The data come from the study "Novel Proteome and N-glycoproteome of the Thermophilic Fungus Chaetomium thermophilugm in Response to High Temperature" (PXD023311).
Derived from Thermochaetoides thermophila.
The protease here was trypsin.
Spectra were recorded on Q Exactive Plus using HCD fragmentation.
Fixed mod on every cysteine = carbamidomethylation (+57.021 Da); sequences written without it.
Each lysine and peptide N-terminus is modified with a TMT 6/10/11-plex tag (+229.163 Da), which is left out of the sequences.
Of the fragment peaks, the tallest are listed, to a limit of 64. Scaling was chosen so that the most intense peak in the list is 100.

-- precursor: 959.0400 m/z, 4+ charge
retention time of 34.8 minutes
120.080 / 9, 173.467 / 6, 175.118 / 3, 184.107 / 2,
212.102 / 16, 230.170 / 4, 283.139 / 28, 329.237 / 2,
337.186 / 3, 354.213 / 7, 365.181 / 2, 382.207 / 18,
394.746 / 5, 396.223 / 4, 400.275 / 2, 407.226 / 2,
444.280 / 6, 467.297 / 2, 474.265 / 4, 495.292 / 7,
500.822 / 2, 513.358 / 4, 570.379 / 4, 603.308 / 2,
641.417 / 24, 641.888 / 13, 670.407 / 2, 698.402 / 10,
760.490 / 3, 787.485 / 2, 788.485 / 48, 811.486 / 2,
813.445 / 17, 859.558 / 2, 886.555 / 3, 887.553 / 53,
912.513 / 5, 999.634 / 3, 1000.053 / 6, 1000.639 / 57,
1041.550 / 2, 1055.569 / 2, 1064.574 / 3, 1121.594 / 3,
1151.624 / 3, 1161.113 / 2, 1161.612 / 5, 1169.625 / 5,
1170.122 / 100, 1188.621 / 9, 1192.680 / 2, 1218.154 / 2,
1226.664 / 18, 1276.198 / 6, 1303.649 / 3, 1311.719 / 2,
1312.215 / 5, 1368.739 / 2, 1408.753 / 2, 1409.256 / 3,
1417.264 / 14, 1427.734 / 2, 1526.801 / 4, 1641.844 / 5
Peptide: VALGAFVLPNAVIPNEKPLQDFEVPLEAVER [99%]
Modified residues: only the fixed ones
Formula: C172[13C]8H288N40[15N]2O49
Monoisotopic mass: 3832.1544 Da
Mass error: -6.1 ppm
Share of listed intensity explained: 87%
Protein match: Endonuclease (CTHT_0069470, G0SHB9)
Residues: 278-308
Taxon: Chaetomium thermophilum
Precursor neutral mass: 3832.131 Da
Stretches of unproven order: P18-Q20, P25-L26, A28-E30
Interpreted peaks:
175.118  y1+
474.265  y4+
603.308  y5+
813.445  y7+
407.226  y7++
912.513  y8+
1041.550  y9+
1188.621  y10+
1303.649  y11+
1641.844  y14+
1000.053  y15++
1064.574  y16++
1121.594  y17++
1170.122  y18++
1226.664  y19++
1276.198  y20++
1311.719  y21++
1368.739  y22++
1417.264  y23++
329.237  b1+
400.275  b2+
513.358  b3+
570.379  b4+
641.417  b5+
788.485  b6+
887.553  b7+
1000.639  b8+
1055.569  y16-H2O++
1161.113  y18-H2O++
1161.612  y18-NH3++
1218.154  y19-NH3++
1408.753  y23-NH3++
760.490  a6+
859.558  a7+
184.107  PN-CO internal
212.102  PN internal
283.139  PNA internal
382.207  PNAV internal
396.223  LPNA internal
495.292  PNAVI internal
698.402  PNEK internal
120.080  imm. F
230.170  whole tag
1312.215  y21++ M+1
1409.256  y23-NH3++ M+1